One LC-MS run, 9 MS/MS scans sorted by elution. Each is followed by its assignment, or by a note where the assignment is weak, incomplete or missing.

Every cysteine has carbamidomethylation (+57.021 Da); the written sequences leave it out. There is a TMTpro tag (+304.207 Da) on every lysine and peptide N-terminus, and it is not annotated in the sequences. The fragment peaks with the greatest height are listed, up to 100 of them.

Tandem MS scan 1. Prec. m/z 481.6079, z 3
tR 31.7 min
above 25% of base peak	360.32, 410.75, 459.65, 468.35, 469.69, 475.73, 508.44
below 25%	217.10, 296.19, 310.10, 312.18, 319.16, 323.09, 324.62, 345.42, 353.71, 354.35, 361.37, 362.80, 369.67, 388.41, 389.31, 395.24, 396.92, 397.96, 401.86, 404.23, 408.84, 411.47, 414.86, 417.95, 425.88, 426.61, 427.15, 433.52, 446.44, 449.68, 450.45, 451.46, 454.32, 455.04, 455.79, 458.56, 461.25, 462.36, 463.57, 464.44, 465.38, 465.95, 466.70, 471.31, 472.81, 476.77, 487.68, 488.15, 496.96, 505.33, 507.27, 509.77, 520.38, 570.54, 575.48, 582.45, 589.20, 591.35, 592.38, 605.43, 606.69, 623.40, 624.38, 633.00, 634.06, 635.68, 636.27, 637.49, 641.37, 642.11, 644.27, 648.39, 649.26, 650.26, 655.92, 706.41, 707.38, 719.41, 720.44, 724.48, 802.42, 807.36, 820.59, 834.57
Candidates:
1. QSAGATN[Deamidated]GK | 0.99
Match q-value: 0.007
Assignments:
451.46: y(1)
508.44: y(2)
623.40: y(3)
724.48: y(4)
362.80: y(4)++
591.35: b(3)
648.39: b(4)
719.41: b(5)
360.32: b(5)++
410.75: b(6)++
468.35: b(7)++
353.71: y(4)-H2O++
389.31: y(5)-H2O++
417.95: y(6)-H2O++
401.86: b(6)-H2O++
475.73: precursor-H2O+++
592.38: b(3) isotope
624.38: y(3) isotope
649.26: b(4) isotope
720.44: b(5) isotope

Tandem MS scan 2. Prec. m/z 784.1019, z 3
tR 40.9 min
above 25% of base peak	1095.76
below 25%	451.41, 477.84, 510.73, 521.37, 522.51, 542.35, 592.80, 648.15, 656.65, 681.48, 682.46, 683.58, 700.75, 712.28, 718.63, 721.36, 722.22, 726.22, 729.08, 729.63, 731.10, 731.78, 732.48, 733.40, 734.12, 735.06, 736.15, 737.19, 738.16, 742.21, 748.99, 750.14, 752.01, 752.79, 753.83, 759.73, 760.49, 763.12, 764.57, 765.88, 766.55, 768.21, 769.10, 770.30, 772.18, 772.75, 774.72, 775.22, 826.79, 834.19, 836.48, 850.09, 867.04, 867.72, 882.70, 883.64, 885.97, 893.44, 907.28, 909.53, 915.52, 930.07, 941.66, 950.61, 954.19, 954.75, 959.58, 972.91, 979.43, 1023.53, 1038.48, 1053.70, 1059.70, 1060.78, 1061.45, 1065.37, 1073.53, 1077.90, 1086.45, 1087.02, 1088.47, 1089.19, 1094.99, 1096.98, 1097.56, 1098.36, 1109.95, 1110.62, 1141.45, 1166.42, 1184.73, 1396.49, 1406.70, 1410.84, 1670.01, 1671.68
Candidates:
1. TN[Deamidated]GTTEEQTEAKK | 0.98
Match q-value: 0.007
Assignments:
451.41: y(1)
883.64: y(2)
954.75: y(3)
721.36: y(7)++
915.52: y(11)++
521.37: b(2)
909.53: b(6)
1038.48: b(7)
1166.42: b(8)
950.61: b(12)++
941.66: b(12)-H2O++
522.51: b(2) isotope

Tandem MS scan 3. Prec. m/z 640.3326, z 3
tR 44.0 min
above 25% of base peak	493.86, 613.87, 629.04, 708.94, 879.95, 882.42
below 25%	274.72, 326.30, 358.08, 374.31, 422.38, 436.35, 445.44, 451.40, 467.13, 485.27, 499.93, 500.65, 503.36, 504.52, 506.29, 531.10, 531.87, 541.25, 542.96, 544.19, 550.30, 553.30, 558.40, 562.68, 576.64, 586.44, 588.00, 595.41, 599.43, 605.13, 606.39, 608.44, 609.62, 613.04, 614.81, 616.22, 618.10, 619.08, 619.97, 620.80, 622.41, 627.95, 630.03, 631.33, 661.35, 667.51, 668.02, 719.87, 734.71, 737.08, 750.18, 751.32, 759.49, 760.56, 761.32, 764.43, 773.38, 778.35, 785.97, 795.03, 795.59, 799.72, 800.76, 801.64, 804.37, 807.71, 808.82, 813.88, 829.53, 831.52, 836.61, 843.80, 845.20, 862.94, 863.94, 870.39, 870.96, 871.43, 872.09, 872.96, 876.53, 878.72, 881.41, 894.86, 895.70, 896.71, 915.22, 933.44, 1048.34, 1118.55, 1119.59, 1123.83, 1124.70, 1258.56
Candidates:
1. RSIPLDEGEDEAQR | 0.99
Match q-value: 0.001
Assignments:
503.36: y(4)
804.37: y(7)
933.44: y(8)
467.13: y(8)++
1048.34: y(9)
1258.56: y(11)
661.35: b(3)
436.35: b(5)++
493.86: b(6)++
558.40: b(7)++
708.94: b(10)++
773.38: b(11)++
872.96: b(13)++
504.52: y(4) isotope

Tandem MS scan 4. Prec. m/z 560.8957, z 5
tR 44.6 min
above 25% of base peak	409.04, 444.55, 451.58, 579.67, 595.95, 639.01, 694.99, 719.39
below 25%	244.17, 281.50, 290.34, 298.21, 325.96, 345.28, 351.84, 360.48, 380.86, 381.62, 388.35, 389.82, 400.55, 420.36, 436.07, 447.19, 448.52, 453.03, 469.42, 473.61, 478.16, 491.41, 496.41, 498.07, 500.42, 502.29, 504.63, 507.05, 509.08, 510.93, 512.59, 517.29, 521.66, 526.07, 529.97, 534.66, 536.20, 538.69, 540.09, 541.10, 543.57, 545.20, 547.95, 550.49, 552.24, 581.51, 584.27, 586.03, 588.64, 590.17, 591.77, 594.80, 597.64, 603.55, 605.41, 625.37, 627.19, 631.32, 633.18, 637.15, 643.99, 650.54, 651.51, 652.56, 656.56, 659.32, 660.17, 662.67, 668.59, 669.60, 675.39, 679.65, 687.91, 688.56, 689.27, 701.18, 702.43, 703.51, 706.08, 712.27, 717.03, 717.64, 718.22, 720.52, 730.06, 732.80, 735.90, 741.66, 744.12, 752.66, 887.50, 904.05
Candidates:
1. DANNPAEN[Deamidated]GDAKTDQAQK | 0.80
2. DANN[Deamidated]PAENGDAKTDQAQK | 0.10
Assignments (best match):
451.58: y(1)
579.67: y(2)
290.34: y(2)++
650.54: y(3)
325.96: y(3)++
538.69: y(9)+++
595.95: y(11)+++
639.01: y(12)+++
662.67: y(13)+++
694.99: y(14)+++
420.36: b(1)
491.41: b(2)
605.41: b(3)
719.39: b(4)
887.50: b(6)
444.55: b(6)++
651.51: y(3) isotope
720.52: b(4) isotope

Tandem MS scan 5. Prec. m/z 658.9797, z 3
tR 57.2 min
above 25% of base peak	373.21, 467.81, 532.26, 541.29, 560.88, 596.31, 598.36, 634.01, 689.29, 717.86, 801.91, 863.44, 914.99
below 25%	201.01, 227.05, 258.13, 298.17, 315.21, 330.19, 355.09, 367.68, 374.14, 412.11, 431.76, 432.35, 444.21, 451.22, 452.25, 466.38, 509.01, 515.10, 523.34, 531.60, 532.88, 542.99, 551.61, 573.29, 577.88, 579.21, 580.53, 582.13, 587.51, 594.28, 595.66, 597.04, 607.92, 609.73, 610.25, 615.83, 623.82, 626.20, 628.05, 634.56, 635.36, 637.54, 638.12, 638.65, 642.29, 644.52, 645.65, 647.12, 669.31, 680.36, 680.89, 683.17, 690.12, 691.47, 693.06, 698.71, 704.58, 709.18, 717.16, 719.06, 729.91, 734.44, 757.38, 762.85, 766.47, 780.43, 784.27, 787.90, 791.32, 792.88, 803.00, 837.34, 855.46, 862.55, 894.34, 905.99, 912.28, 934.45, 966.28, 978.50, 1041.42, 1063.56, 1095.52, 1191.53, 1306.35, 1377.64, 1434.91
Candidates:
1. SN[Deamidated]QVEAEGADAGPAPEAG | 0.90
2. SNQ[Deamidated]VEAEGADAGPAPEAG | 0.05
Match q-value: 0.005
Assignments (best match):
373.21: y(4)
444.21: y(5)
541.29: y(6)
598.36: y(7)
669.31: y(8)
784.27: y(9)
855.46: y(10)
1041.42: y(12)
635.36: b(3)
734.44: b(4)
863.44: b(5)
432.35: b(5)++
934.45: b(6)
467.81: b(6)++
1063.56: b(7)
532.26: b(7)++
560.88: b(8)++
1191.53: b(9)
596.31: b(9)++
1377.64: b(11)
689.29: b(11)++
717.86: b(12)++
766.47: b(13)++
801.91: b(14)++
914.99: b(16)++
258.13: y(3)-H2O
680.36: b(11)-H2O++
757.38: b(13)-H2O++
792.88: b(14)-H2O++
905.99: b(16)-H2O++
374.14: y(4) isotope

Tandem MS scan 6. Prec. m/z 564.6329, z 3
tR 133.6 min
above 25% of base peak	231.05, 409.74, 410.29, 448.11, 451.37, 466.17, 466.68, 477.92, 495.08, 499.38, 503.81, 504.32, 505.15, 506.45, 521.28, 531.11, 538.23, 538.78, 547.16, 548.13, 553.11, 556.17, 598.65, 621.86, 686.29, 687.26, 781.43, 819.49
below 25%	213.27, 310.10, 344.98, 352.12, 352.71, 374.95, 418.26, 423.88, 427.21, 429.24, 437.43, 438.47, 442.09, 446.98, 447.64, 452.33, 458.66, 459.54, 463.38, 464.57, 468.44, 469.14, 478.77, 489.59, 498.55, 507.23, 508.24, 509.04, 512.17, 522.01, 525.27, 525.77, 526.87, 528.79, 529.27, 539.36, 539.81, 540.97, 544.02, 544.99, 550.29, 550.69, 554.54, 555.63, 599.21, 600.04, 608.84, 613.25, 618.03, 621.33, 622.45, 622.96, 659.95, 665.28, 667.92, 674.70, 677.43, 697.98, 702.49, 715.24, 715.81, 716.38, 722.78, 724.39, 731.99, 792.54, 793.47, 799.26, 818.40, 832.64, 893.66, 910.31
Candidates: no peptide assigned

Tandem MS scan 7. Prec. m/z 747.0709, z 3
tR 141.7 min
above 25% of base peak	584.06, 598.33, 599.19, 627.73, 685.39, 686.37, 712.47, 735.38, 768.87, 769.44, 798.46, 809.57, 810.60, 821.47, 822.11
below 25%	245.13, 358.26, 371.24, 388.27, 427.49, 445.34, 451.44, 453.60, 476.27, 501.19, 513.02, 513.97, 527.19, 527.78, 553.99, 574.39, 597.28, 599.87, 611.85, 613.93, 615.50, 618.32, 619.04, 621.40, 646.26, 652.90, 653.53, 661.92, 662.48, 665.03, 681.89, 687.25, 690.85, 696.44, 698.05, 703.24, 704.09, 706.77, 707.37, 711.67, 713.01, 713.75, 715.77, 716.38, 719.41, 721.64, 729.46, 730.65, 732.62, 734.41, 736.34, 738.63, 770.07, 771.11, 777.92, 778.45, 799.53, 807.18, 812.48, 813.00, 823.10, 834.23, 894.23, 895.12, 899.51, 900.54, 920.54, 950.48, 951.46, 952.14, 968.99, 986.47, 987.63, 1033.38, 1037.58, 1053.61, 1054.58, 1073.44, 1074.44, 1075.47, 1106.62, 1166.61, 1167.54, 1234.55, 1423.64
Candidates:
1. YDLLPFLSSTISPYYR | 0.99
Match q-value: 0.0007
Assignments:
501.19: y(3)
598.33: y(4)
685.39: y(5)
798.46: y(6)
899.51: y(7)
986.47: y(8)
1073.44: y(9)
715.77: y(12)++
696.44: b(3)
809.57: b(4)
1053.61: b(6)
1166.61: b(7)
584.06: b(7)++
627.73: b(8)++
777.92: b(11)++
821.47: b(12)++
661.92: b(9)-H2O++
712.47: b(10)-H2O++
768.87: b(11)-H2O++
686.37: y(5) isotope
799.53: y(6) isotope
810.60: b(4) isotope
900.54: y(7) isotope
987.63: y(8) isotope
1054.58: b(6) isotope
1074.44: y(9) isotope
1167.54: b(7) isotope

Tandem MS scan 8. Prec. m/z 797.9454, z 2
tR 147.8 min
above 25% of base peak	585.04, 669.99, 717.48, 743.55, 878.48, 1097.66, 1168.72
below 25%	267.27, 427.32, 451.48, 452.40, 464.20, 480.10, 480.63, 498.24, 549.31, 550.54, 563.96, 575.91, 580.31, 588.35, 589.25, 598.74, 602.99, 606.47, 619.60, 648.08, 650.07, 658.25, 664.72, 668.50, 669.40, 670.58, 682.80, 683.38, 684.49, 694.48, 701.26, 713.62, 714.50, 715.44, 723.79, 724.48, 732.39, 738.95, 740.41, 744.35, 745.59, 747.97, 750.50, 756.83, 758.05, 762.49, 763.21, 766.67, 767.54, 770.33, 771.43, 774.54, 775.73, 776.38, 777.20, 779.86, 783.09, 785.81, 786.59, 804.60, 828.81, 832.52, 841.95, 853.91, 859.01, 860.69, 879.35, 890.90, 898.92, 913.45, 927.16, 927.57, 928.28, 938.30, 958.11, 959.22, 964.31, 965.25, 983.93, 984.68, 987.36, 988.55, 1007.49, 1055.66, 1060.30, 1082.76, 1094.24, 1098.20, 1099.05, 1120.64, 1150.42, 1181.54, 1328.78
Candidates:
1. GLLEPLGLACTF | 0.99
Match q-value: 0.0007
Assignments:
267.27: y(2)
427.32: y(3)
498.24: y(4)
668.50: y(6)
878.48: y(8)
1007.49: y(9)
1120.64: y(10)
588.35: b(3)
717.48: b(4)
927.57: b(6)
984.68: b(7)
1097.66: b(8)
1168.72: b(9)
1328.78: b(10)
589.25: b(3) isotope
879.35: y(8) isotope

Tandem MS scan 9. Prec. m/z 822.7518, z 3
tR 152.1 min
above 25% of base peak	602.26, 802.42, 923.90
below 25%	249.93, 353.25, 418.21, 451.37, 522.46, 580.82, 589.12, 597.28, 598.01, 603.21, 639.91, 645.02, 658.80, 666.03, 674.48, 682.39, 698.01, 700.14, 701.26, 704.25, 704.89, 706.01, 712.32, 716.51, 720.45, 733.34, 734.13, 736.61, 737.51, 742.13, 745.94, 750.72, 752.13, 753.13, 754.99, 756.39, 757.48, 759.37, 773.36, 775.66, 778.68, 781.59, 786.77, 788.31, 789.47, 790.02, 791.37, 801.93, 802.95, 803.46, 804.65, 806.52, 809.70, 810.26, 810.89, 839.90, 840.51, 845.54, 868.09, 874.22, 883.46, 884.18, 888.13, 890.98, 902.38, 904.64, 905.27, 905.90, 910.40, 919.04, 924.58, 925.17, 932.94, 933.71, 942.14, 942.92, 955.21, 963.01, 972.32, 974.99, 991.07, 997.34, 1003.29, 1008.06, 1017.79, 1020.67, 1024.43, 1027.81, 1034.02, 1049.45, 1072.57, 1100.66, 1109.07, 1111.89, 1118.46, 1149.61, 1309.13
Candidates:
1. FADVLGLEEETLGSVPSPACA | 0.90
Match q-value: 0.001
Assignments:
418.21: y(4)
602.26: y(6)
701.26: y(7)
788.31: y(8)
845.54: y(9)
1020.67: b(7)
1149.61: b(8)
754.99: b(11)++
883.46: b(14)++
932.94: b(15)++
1109.07: b(19)++
745.94: b(11)-H2O++
802.42: b(12)-H2O++
923.90: b(15)-H2O++
603.21: y(6) isotope
789.47: y(8) isotope

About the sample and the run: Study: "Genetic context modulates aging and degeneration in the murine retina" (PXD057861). Species sampled: Mus musculus. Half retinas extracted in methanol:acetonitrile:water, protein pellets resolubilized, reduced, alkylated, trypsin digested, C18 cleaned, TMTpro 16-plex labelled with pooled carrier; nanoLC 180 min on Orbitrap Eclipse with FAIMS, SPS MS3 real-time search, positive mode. Conditions of this sample: material: retina; mixed conditions: nine mouse strains at 4, 12 and 18 months, both sexes, plus pooled carrier channel. Proteolytic enzyme: trypsin. Data were collected with CID fragmentation on Orbitrap Eclipse. Fragment m/z values are accurate only to about 0.5.